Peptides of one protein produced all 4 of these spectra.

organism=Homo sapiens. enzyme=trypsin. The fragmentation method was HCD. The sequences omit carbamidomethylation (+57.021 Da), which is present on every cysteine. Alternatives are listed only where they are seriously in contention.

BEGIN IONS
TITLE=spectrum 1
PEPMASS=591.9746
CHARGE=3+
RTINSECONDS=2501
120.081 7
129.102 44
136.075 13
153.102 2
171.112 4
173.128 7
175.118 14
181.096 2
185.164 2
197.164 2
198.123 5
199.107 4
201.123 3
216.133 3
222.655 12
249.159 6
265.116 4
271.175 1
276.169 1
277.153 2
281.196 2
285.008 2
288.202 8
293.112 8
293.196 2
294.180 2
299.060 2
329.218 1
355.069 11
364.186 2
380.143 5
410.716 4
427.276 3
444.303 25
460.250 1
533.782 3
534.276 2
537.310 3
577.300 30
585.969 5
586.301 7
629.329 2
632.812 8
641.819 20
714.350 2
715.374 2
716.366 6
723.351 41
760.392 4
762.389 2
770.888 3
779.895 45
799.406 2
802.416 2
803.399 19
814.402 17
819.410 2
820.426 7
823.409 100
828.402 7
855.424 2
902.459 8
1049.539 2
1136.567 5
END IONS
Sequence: KSLYESFVSSSDRLR - firm, 99%
Fragment annotation:
y1: 175.118
y2: 288.202
y3: 444.303
y3²⁺: 222.655
y7: 820.426
y7²⁺: 410.716
y8²⁺: 460.250
y9²⁺: 533.782
y10²⁺: 577.300
y11²⁺: 641.819
y12²⁺: 723.351
y13²⁺: 779.895
y14²⁺: 823.409
b2: 216.133
b3: 329.218
b7: 855.424
y2-NH3: 271.175
y3-NH3: 427.276
y5-NH3: 629.329
y6-NH3: 716.366
y7-H2O: 802.416
y7-NH3: 803.399
y8-NH3: 902.459
y9-NH3: 1049.539
y10-NH3: 1136.567
y11-H2O²⁺: 632.812
y12-H2O²⁺: 714.350
y13-H2O²⁺: 770.888
y14-H2O²⁺: 814.402
b2-H2O: 198.123
b2-NH3: 199.107
precursor-H2O³⁺: 585.969
precursor-NH3³⁺: 586.301
int. SL-CO: 173.128
int. SL: 201.123
int. LY-CO: 249.159
int. YE-CO: 265.116
int. LY: 277.153
int. YE: 293.112
int. SLY: 364.186
int. YES: 380.143
immonium F: 120.081
immonium Y: 136.075

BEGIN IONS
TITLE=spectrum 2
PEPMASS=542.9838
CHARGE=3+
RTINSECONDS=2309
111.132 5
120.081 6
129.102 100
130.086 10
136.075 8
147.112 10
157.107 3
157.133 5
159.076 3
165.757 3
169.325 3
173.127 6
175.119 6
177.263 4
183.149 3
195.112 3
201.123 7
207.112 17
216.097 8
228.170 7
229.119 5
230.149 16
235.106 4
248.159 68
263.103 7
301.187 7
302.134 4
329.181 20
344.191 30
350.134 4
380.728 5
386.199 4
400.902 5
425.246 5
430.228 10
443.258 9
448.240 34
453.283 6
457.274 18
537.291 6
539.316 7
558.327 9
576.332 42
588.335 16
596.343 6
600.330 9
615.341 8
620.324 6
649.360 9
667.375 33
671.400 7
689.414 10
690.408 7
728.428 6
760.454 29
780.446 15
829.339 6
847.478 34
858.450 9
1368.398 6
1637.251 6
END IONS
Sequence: (pyro)-QLVKSGAISAIKAETK - firm, 99%
Fragment annotation:
y1: 147.112
y2: 248.159
y4: 448.240
y5: 576.332
y6: 689.414
y7: 760.454
y7²⁺: 380.728
y8: 847.478
y12²⁺: 588.335
b5: 539.316
b6: 596.343
b7: 667.375
b14²⁺: 690.408
y1-H2O: 129.102
y1-NH3: 130.086
y2-H2O: 230.149
y4-H2O: 430.228
y5-H2O: 558.327
y6-H2O: 671.400
b2-H2O: 207.112
b7-H2O: 649.360
b9-H2O²⁺: 425.246
int. SA: 159.076
int. IS-CO: 173.127
int. IS: 201.123
int. SGA: 216.097
int. VK: 228.170
int. AET: 302.134
int. KAE: 329.181
int. KSGA: 344.191

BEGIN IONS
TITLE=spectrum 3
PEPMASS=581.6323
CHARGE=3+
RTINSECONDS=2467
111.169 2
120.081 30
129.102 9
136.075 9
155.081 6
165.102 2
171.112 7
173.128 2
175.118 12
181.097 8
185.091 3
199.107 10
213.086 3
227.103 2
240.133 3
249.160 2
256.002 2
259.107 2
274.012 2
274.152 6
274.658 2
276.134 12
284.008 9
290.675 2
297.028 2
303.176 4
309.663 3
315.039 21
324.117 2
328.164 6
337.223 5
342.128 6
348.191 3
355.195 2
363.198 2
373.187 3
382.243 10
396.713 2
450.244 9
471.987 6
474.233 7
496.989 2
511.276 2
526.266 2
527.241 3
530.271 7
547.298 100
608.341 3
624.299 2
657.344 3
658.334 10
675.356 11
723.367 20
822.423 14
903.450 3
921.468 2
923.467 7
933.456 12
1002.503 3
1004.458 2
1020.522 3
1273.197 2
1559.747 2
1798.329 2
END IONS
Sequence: DPEKGPVPTFQPFQR - firm, 99%
Fragment annotation:
y1: 175.118
y2: 303.176
y3: 450.244
y4: 547.298
y4²⁺: 274.152
y5: 675.356
y6: 822.423
y7: 923.467
y8: 1020.522
b2: 213.086
b3: 342.128
b5: 527.241
b6: 624.299
b7: 723.367
b9: 921.468
y4-NH3: 530.271
y5-NH3: 658.334
y8-H2O: 1002.503
b3-H2O: 324.117
b4-NH3²⁺: 227.103
b9-H2O: 903.450
a2: 185.091
int. GP: 155.081
int. PT-CO: 171.112
int. PT-H2O: 181.097
int. PT: 199.107
int. FQ: 276.134
int. PEK: 355.195
int. FQP: 373.187
int. KGPV: 382.243
int. PTFQ: 474.233
int. PEKGPV: 608.341
immonium F: 120.081

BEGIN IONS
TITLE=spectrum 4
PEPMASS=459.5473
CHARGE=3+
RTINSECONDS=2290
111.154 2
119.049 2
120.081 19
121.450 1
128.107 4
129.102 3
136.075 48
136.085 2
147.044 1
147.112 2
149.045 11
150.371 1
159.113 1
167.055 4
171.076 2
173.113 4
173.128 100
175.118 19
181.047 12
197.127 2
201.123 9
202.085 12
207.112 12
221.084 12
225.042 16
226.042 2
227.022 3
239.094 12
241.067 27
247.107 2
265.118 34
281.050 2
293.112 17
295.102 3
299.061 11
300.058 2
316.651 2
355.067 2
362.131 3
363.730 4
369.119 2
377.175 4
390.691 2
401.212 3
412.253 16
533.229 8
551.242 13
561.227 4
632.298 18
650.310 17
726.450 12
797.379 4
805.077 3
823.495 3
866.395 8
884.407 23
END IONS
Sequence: SLYESFVSSSDR - firm, 99%
Fragment annotation:
y1: 175.118
y3: 377.175
y5: 551.242
y6: 650.310
y7: 797.379
y8: 884.407
b2: 201.123
y5-H2O: 533.229
y6-H2O: 632.298
y6-H2O²⁺: 316.651
y8-H2O: 866.395
a2: 173.128
int. YE-CO: 265.118
int. YE: 293.112
immonium F: 120.081
immonium Y: 136.075

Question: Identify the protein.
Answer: Negative elongation factor E (NELFE, P18615).

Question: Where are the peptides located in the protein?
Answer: QLVKSGAISAIKAETK (67-82), DPEKGPVPTFQPFQR (98-112), KSLYESFVSSSDRLR (130-144), SLYESFVSSSDR (131-142).

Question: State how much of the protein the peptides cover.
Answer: They cover 46 of 380 residues (12%).